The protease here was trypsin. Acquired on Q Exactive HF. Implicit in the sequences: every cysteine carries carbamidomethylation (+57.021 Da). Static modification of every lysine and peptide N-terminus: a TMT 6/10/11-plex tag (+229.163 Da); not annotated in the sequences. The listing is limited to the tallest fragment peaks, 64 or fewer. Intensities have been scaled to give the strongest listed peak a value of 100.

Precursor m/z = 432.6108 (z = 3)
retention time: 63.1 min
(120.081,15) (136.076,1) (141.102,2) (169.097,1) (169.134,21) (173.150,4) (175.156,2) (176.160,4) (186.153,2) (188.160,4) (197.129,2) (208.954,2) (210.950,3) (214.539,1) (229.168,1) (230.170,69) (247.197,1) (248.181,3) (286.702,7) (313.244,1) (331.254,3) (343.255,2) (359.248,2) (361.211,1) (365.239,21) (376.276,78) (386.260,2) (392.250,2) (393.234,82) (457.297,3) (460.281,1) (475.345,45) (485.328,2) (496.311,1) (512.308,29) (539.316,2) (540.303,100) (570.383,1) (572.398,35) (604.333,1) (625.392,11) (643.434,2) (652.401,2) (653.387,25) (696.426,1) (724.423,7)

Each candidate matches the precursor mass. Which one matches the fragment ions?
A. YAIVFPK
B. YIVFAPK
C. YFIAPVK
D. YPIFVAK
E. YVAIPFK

C. Ion types: b and y; matched: 2 for A, 2 for B, 9 for C, 2 for D and 2 for E.

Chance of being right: 99%
What each peak is:
120.081 → immonium F
136.076 → immonium Y
141.102 → int. AP-CO
169.097 → int. AP
169.134 → int. PV-CO
197.129 → int. PV
230.170 → intact tag
286.702 → y3 2+
359.248 → y1-NH3
365.239 → a1
376.276 → y1
393.234 → b1
475.345 → y2
512.308 → a2
540.303 → b2
572.398 → y3
625.392 → a3
643.434 → y4
653.387 → b3
696.426 → a4
724.423 → b4